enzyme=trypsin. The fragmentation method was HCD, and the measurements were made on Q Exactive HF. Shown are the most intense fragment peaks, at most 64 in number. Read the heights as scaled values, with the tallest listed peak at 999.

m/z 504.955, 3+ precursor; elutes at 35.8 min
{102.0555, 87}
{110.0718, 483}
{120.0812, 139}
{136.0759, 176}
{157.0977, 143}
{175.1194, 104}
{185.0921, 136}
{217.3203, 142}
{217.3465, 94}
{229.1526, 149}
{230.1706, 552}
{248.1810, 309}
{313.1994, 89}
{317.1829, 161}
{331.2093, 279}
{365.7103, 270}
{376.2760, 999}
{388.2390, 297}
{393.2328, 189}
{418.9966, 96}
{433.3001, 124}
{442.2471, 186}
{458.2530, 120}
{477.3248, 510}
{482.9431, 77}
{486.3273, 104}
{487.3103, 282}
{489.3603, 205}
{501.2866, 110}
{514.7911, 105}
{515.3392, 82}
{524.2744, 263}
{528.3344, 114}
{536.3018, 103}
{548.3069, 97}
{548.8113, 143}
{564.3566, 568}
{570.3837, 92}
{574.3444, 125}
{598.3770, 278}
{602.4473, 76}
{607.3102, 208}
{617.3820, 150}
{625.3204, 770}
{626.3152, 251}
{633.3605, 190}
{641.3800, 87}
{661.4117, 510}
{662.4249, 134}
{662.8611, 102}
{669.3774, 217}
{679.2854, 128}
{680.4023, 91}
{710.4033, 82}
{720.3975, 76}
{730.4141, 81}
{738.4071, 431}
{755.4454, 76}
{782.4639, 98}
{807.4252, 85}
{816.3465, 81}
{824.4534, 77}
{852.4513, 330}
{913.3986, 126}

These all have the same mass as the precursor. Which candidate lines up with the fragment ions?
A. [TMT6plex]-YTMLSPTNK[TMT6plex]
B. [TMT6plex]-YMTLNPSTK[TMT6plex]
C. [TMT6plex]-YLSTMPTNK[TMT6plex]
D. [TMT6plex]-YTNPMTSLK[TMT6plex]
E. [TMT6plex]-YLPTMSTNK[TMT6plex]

B ([TMT6plex]-YMTLNPSTK[TMT6plex]). How many b and y ions match? 4 for A, 10 for B, 2 for C, 3 for D and 2 for E.

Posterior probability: 0.99
Annotation:
immonium Y 136.0759
PS-CO internal 157.0977
PS internal 185.0921
tag ion 230.1706
y4^2 331.2093
y1 376.2760
b1 393.2328
y2 477.3248
b2 524.2744
y3 564.3566
b3-H2O 607.3102
b3 625.3204
y4 661.4117
b4-H2O 720.3975
b4 738.4071
a5 824.4534
b5 852.4513
Likely co-fragmented peptide: [TMT6plex]-GDVPALPPC[Carbamidomethyl]K[TMT6plex] (3+, m/z 504.63): b3 501.2866, y3 633.3605, b5 669.3774, y4 730.4141, b6 782.4639